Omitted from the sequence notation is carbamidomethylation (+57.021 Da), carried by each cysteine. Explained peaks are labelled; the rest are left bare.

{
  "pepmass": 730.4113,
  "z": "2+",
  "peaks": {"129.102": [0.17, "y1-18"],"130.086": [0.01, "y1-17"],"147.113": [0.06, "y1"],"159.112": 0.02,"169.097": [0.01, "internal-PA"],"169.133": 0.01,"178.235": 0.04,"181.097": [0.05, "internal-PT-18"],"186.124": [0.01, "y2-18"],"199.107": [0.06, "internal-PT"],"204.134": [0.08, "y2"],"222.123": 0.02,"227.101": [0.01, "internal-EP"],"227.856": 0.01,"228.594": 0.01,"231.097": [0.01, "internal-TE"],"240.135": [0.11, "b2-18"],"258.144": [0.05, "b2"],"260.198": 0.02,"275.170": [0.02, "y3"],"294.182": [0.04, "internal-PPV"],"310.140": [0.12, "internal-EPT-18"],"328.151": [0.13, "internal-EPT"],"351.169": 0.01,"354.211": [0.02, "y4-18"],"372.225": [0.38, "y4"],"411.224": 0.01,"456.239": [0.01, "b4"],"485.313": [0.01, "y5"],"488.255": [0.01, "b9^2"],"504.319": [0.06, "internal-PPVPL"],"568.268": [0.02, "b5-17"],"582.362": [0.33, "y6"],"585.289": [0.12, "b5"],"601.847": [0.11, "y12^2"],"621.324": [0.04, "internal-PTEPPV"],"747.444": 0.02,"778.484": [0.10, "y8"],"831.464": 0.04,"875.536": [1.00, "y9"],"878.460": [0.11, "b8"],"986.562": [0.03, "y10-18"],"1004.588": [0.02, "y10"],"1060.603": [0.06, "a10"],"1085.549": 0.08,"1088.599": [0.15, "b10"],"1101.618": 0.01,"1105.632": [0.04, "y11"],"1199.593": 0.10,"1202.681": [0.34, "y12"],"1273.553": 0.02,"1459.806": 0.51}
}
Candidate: KEPTEPPVPLPAGK
How sure: 0.99
Formula: C67H110N16O20
Calculated monoisotopic mass: 1458.8082 Da
Precursor error: -0.1 ppm
Intensity explained: 81%
Backbone bonds with an ion: 11 of 13
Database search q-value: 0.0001
Source protein: Protein DEK (LOC113494226, A0A7E5VIU7)
Residues: 213-226
Precursor neutral mass: 1458.808 Da
Residues whose order the peaks leave open: K1-E2, P7-V8

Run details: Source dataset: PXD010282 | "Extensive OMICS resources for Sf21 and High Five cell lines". Species in the dataset: Spodoptera frugiperda and Trichoplusia ni. Recorded for this sample: strain: High Five; material: cells; extract: tryptic peptides, high pH reversed-phase prefractionated; method: MaxQuant Andromeda peak list, HCD FTMS. Digestion: trypsin. Processing: isotope clusters collapsed and converted to charge 1; other peaks left as measured.